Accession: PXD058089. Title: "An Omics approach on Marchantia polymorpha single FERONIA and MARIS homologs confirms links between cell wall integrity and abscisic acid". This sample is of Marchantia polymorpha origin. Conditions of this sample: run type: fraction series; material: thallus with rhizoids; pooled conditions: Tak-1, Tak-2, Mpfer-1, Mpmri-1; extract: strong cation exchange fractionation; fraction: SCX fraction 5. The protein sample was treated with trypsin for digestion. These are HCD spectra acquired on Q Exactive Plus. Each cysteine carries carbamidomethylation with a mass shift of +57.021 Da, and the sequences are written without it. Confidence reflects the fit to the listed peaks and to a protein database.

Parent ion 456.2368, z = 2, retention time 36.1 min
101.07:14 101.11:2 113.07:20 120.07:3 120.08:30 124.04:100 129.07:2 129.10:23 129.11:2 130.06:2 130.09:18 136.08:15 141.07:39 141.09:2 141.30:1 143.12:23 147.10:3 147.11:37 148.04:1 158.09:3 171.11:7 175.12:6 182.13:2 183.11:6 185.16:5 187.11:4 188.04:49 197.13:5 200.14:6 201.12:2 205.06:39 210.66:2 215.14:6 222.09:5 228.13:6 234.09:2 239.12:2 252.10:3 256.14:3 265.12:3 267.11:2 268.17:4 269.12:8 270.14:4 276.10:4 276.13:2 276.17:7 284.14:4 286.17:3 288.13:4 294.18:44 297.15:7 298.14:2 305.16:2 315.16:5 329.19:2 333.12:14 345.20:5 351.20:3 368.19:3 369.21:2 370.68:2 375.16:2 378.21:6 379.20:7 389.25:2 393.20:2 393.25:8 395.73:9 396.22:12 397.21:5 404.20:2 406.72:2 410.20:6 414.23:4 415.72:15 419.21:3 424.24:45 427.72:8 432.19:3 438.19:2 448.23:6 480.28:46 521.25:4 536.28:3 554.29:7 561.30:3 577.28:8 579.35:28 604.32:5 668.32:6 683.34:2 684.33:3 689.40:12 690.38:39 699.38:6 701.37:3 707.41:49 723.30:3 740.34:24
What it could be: {"GM[Oxidation]QVSVFK": "confident, 99%"}
Chemical formula: C40H66N10O12S; Calculated mass: 910.4582 Da; Error: +0.9 ppm; Matched intensity: 55%; Observed mass: 910.459 Da
Identified fragments:
101.07: imm Q
101.11: imm K
120.08: imm F
129.10: y1-H2O+
130.09: y1-NH3+
141.07: b2-CH4SO+
147.11: y1+
205.06: b2+
268.17: internal-VSV-H2O
269.12: b3-CH4SO+
276.17: y2-H2O+
286.17: internal-VSV
294.18: y2+
297.15: internal-QVS-H2O
315.16: internal-QVS
333.12: b3+
345.20: y6-H2O++
368.19: b4-CH4SO+
393.25: y3+
395.73: y7-CH4SO++
404.20: a4+
414.23: internal-QVSV
419.21: y7-NH3++
424.24: p-CH4SO++
427.72: y7++
432.19: b4+
480.28: y4+
554.29: b6-CH4SO+
579.35: y5+
689.40: y6-H2O+
690.38: y6-NH3+
707.41: y6+